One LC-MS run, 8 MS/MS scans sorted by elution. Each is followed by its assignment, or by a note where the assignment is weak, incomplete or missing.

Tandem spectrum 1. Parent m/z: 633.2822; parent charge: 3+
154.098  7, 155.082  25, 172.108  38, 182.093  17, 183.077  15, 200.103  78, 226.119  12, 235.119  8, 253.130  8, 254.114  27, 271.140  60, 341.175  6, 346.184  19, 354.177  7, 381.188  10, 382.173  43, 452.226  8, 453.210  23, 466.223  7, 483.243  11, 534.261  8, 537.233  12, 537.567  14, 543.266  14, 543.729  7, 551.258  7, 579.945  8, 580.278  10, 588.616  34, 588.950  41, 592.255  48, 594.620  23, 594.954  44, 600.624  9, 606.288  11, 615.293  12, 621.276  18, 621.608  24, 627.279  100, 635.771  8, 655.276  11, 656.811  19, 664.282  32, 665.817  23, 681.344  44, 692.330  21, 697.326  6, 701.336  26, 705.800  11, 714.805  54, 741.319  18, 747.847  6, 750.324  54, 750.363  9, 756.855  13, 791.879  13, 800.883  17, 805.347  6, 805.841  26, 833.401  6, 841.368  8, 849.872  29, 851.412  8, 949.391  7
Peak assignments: -
Call: unknown

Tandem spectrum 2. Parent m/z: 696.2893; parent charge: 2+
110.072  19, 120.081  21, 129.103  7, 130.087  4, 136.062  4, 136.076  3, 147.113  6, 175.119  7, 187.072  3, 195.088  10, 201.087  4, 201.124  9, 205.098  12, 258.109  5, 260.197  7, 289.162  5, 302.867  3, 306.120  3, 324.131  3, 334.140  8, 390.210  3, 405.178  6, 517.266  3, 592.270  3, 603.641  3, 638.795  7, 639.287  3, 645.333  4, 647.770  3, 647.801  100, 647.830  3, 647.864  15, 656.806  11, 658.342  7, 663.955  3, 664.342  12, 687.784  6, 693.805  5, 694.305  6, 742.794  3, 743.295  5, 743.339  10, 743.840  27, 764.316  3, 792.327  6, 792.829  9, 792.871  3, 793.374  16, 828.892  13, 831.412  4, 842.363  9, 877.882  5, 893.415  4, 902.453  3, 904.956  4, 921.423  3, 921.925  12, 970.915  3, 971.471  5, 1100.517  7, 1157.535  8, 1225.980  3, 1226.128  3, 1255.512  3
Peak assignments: -
Call: no confident match

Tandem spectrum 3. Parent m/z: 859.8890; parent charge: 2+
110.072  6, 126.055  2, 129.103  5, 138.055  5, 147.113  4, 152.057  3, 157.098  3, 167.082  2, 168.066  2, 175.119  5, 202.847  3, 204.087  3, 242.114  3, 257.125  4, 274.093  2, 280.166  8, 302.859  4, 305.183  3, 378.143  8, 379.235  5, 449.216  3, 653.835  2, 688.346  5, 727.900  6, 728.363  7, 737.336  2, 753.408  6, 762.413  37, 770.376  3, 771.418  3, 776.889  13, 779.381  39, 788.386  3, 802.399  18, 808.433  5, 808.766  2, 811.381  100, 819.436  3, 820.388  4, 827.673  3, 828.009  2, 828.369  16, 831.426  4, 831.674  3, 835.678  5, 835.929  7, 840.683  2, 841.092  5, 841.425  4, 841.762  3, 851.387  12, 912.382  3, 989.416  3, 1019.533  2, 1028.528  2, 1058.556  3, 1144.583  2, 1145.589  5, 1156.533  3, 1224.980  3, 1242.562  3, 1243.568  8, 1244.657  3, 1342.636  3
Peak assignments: 129.103 is y1-H2O+, 147.113 is y1+, 167.082 is b2-H3PO4+, 280.166 is b3-H3PO4+, 305.183 is y3+, 378.143 is b3+, 379.235 is b4-H3PO4+, 851.387 is p-NH3++, 1144.583 is y11-H3PO4+, 1242.562 is y11+
Call: S(+79.97)PLVSPSKS(+79.97)LEEGTK 0.35 / S(+79.97)PLVS(+79.97)PSKSLEEGTK 0.30 / S(+79.97)PLVSPS(+79.97)KSLEEGTK 0.20 / something unlisted 0.15
These differ only in where the modification sits.
Taxon: Homo sapiens

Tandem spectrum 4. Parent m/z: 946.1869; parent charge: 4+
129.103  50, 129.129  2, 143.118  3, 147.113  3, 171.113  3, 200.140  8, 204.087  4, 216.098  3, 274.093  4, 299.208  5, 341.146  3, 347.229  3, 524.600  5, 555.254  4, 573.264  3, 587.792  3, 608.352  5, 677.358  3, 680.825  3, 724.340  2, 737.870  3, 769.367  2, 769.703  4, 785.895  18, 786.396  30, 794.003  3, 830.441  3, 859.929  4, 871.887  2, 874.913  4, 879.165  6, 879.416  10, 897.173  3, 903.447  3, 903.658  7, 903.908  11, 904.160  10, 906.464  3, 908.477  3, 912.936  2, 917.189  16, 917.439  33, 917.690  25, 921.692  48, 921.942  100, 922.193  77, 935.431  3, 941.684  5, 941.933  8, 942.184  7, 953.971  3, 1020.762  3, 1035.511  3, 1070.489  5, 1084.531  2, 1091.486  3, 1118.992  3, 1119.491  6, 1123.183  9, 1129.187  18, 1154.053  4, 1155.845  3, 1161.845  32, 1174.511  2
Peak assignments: 129.103 is y1-H2O+, 143.118 is a2+, 147.113 is y1+, 171.113 is b2+, 299.208 is b3+, 347.229 is y3+, 587.792 is y10++, 680.825 is y12++, 724.340 is y13++, 794.003 is y20+++, 830.441 is b15++, 903.658 is y31++++, 903.908 is y31++++ iso1, 904.160 is y31++++ iso2, 908.477 is y8+, 921.692 is p-H3PO4++++, 921.942 is p-H3PO4++++ iso1, 922.193 is p-H3PO4++++ iso2, 941.684 is p-H2O++++, 941.933 is p-NH3++++, 942.184 is p-NH3++++ iso1, 1084.531 is b19++, 1161.845 is y30+++
Call: VAKPDLVHQEAVDKEESYES(+79.97)SGEHESLTMESLK 0.40 / VAKPDLVHQEAVDKEESY(+79.97)ESSGEHESLTMESLK 0.20 / VAKPDLVHQEAVDKEES(+79.97)YESSGEHESLTMESLK 0.15 / VAKPDLVHQEAVDKEESYESS(+79.97)GEHESLTMESLK 0.10
These differ only in where the modification sits.
Taxon: Homo sapiens

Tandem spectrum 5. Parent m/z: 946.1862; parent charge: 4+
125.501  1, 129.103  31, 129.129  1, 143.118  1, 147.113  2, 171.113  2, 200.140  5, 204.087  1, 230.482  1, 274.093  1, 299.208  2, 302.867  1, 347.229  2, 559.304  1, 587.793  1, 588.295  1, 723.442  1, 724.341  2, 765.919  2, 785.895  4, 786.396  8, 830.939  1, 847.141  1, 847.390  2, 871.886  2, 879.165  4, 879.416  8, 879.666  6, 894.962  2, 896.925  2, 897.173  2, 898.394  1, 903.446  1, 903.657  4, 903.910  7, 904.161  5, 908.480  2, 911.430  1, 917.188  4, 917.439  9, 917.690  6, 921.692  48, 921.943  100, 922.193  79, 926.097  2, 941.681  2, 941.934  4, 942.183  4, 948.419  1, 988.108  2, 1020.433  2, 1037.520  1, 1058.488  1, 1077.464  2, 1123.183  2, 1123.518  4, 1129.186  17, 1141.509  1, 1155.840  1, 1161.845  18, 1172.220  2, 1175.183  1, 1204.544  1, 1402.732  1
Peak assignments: 129.103 is y1-H2O+, 143.118 is a2+, 147.113 is y1+, 171.113 is b2+, 299.208 is b3+, 347.229 is y3+, 559.304 is b10++, 587.793 is y10++, 588.295 is y10++ iso1, 723.442 is b7+, 724.341 is y13++, 765.919 is b14++, 894.962 is b16++, 903.657 is y31++++, 903.910 is y31++++ iso1, 904.161 is y31++++ iso2, 908.480 is y8+, 921.692 is p-H3PO4++++, 921.943 is p-H3PO4++++ iso1, 922.193 is p-H3PO4++++ iso2, 941.681 is p-H2O++++, 941.934 is p-NH3++++, 942.183 is p-NH3++++ iso1, 948.419 is y17-H3PO4++, 1020.433 is y26+++, 1037.520 is y9+, 1077.464 is y19-H3PO4++, 1141.509 is y20-H3PO4++, 1161.845 is y30+++, 1204.544 is y31+++, 1402.732 is b13+
Call: VAKPDLVHQEAVDKEESYES(+79.97)SGEHESLTMESLK 0.50 / VAKPDLVHQEAVDKEES(+79.97)YESSGEHESLTMESLK 0.35 / VAKPDLVHQEAVDKEESYESS(+79.97)GEHESLTMESLK 0.05
These differ only in where the modification sits.
Taxon: Homo sapiens

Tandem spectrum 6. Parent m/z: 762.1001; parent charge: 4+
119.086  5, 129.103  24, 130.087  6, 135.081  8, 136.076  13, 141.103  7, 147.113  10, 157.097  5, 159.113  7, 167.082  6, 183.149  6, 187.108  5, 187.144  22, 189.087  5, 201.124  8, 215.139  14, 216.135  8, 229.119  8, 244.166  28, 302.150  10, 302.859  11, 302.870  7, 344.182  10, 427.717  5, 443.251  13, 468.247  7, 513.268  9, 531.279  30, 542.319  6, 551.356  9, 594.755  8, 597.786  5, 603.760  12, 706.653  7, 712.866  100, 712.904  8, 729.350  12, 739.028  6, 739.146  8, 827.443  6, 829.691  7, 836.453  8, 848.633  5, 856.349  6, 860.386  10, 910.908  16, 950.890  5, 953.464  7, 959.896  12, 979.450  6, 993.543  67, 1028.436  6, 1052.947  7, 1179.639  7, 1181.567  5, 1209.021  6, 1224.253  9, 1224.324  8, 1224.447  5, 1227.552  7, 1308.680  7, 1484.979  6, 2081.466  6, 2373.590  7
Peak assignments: 129.103 is y1-H2O+, 130.087 is y1-NH3+, 136.076 is imm. Y, 147.113 is y1+, 187.144 is a2+, 215.139 is b2+, 344.182 is b3+, 443.251 is b4+, 542.319 is b5+, 860.386 is y16-H3PO4++, 910.908 is y17-H3PO4++, 950.890 is y17-H2O++, 959.896 is y17++, 1052.947 is y19++, 1209.021 is y22++, 1227.552 is y10+
Call: TLEVVSPSQSVTGSAGHT(+79.97)PYYQSPTDEK 0.50 / TLEVVSPSQSVTGS(+79.97)AGHTPYYQSPTDEK 0.30 / TLEVVSPSQSVTGSAGHTPYYQS(+79.97)PTDEK 0.05
These differ only in where the modification sits.
Taxon: Homo sapiens

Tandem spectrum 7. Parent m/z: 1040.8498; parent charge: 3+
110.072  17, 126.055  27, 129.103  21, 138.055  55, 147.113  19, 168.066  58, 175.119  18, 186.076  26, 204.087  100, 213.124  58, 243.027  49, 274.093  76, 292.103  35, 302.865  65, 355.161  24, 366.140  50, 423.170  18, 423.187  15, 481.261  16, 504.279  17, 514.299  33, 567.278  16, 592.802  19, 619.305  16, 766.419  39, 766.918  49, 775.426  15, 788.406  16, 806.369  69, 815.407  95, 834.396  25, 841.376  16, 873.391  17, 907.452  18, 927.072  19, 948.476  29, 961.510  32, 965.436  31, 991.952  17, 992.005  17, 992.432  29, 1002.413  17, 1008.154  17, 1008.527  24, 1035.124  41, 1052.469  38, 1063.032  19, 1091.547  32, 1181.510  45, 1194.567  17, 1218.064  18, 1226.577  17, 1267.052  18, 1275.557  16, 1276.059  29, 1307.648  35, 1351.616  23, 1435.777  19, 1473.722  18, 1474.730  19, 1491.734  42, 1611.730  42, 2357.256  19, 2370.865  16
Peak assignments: 110.072 is imm. H, 129.103 is y1-H2O+, 147.113 is y1+, 481.261 is y9++, 766.419 is y15-H3PO4++, 766.918 is y15-H3PO4++ iso1, 815.407 is y15++, 907.452 is y17++, 961.510 is y9+, 1194.567 is b10+, 1307.648 is b11+, 1473.722 is b13-H2O+, 1474.730 is b13-H2O+ iso1, 1491.734 is b13+
Call: VKEVHDELEDLPSPPPPLS(+79.97)PPPTTSPHK 0.60 / something unlisted 0.40

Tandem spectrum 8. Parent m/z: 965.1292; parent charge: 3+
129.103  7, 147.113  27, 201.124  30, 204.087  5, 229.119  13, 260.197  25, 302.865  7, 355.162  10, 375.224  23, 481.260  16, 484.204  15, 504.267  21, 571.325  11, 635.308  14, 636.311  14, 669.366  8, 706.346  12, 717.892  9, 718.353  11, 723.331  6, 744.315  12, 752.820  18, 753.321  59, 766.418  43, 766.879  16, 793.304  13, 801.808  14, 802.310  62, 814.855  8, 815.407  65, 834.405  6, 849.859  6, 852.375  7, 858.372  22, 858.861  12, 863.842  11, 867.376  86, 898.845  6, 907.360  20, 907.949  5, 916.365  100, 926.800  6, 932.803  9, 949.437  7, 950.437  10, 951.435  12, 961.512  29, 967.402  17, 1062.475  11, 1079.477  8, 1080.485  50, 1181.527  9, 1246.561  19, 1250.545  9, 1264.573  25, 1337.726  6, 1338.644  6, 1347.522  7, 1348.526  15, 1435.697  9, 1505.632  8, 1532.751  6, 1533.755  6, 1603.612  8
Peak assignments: 129.103 is y1-H2O+, 147.113 is y1+, 201.124 is a2+, 229.119 is b2+, 481.260 is y9++, 484.204 is b8++, 669.366 is y13-H3PO4++, 717.892 is y14-H3PO4++, 718.353 is y13++, 723.331 is b6+, 766.418 is y15-H3PO4++, 766.879 is y14++, 815.407 is y15++, 852.375 is b7+, 961.512 is y9+, 967.402 is b8+, 1062.475 is b9-H2O+, 1080.485 is b9+, 1246.561 is b11-H2O+, 1264.573 is b11+, 1337.726 is y13-H3PO4+, 1338.644 is y12+, 1435.697 is y13+, 1532.751 is y14+, 1533.755 is y14+ iso1
Call: EVHDELEDLPSPPPPLS(+79.97)PPPTTSPHK 0.90
Bonds covered: 11 of 25; Taxon: Homo sapiens

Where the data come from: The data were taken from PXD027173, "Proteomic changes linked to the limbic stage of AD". Species of origin: Homo sapiens. Sample details: material: brain tissue, entorhinal cortex; clinical group: Alzheimer's disease (Braak stage III-IV); extract: Fe(III)-IMAC phosphopeptide enrichment. Protease used: trypsin. Instrument: Q Exactive HF, HCD.